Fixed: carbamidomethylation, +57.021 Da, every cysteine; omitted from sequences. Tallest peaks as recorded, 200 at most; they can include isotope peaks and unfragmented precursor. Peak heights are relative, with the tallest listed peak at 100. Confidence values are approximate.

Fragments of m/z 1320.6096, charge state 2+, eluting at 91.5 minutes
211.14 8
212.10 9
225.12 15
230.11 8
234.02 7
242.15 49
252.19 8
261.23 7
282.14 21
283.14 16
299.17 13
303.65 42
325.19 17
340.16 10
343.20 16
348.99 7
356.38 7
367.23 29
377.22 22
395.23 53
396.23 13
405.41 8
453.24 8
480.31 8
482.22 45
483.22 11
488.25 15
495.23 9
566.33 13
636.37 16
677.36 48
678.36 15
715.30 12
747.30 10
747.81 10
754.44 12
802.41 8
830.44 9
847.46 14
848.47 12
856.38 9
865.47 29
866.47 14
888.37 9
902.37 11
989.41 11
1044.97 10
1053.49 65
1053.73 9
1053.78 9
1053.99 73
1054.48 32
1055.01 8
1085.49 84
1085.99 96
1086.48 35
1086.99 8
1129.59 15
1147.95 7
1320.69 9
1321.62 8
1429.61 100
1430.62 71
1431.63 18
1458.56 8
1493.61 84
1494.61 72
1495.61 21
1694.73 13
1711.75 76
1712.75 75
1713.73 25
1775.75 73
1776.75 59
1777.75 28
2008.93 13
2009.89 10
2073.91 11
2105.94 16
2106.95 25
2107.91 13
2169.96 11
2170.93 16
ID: LQTQPPSLPGQPPM(ox)YSGTFDCFR
How sure: 90%
Next best: none
Calculated monoisotopic mass: 2639.2148 Da | Share of listed intensity explained: 73% | Source protein: Mitochondrial carnitine/acylcarnitine carrier protein (SLC25A20, O43772) | Position in protein: 38-60 | Protein's organism: Homo sapiens | Measured neutral mass: 2639.205 Da
Peak labels: 225.12 -> b2-NH3 | 242.15 -> b2 | 282.14 -> internal PPS | 283.14 -> internal PGQ | 325.19 -> b3-H2O | 343.20 -> b3 | 395.23 -> internal PPSL | 396.23 -> internal PPSL isotope | 453.24 -> b4-H2O | 482.22 -> y3 | 483.22 -> y3 isotope | 747.30 -> y12²⁺ | 747.81 -> y12²⁺ isotope | 847.46 -> b8-H2O | 848.47 -> b8-H2O isotope | 856.38 -> y15-CH4SO²⁺ | 865.47 -> b8 | 866.47 -> b8 isotope | 888.37 -> y15²⁺ | 902.37 -> y7 | 989.41 -> y8 | 1053.49 -> y19-CH4SO²⁺ | 1053.99 -> y19-CH4SO²⁺ isotope | 1054.48 -> y19-CH4SO²⁺ 2nd isotope | 1085.49 -> y19²⁺ | 1085.99 -> y19²⁺ isotope | 1086.48 -> y19²⁺ 2nd isotope | 1086.99 -> y19²⁺ 3rd isotope | 1129.59 -> b11-H2O | 1429.61 -> y12-CH4SO | 1430.62 -> y12-CH4SO isotope | 1431.63 -> y12-CH4SO 2nd isotope | 1493.61 -> y12 | 1494.61 -> y12 isotope | 1495.61 -> y12 2nd isotope | 1711.75 -> y15-CH4SO | 1712.75 -> y15-CH4SO isotope | 1775.75 -> y15 | 1776.75 -> y15 isotope | 1777.75 -> y15 2nd isotope | 2169.96 -> y19

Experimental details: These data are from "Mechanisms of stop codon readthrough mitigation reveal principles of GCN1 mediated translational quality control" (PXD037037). Organisms in this study: Caenorhabditis elegans and Homo sapiens. Worm lysates were used for GFP-Trap or UV-crosslinked biotinylated-probe mRNA pull-down. Bound proteins were digested on-bead with the iST kit (trypsin) and measured label-free on a Q Exactive HF. Proteolysis was carried out with trypsin. Instrument: Q Exactive HF (fragmentation by HCD).